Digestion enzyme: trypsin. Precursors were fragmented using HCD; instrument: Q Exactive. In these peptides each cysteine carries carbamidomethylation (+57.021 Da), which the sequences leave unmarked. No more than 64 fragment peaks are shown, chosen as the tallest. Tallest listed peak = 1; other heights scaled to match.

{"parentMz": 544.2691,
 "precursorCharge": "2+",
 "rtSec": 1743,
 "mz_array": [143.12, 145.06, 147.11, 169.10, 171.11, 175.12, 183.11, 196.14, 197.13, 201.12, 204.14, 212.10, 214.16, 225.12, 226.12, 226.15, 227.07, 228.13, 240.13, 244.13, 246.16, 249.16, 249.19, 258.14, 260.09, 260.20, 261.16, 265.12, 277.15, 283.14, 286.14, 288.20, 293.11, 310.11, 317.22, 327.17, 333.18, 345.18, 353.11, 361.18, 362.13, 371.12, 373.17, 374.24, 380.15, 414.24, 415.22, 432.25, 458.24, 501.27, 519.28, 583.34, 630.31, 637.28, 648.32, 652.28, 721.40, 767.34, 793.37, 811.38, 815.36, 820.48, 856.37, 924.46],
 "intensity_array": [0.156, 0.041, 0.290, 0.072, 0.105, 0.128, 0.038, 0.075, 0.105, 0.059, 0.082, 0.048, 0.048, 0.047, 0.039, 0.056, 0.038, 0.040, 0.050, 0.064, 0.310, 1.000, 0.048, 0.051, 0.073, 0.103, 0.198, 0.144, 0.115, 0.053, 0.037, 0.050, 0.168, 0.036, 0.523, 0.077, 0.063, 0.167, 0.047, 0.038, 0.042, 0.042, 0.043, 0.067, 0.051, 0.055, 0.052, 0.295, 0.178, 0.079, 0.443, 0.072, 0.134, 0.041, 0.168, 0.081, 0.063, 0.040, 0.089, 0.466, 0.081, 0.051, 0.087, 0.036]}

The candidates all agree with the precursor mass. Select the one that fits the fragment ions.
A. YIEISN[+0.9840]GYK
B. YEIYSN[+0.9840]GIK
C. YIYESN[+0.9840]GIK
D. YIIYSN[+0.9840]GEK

Candidate C.

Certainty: 0.99
Ion assignments:
147.11	y1+
260.20	y2+
317.22	y3+
432.25	y4+
519.28	y5+
648.32	y6+
811.38	y7+
924.46	y8+
277.15	b2+
414.24	y4-H2O+
415.22	y4-NH3+
501.27	y5-H2O+
630.31	y6-H2O+
793.37	y7-H2O+
249.16	a2+
143.12	GI-CO internal
171.11	GI internal
260.09	SN[+0.9840]G internal
265.12	YE-CO internal
293.11	YE internal
362.13	YES-H2O internal
373.17	SN[+0.9840]GI internal
380.15	YES internal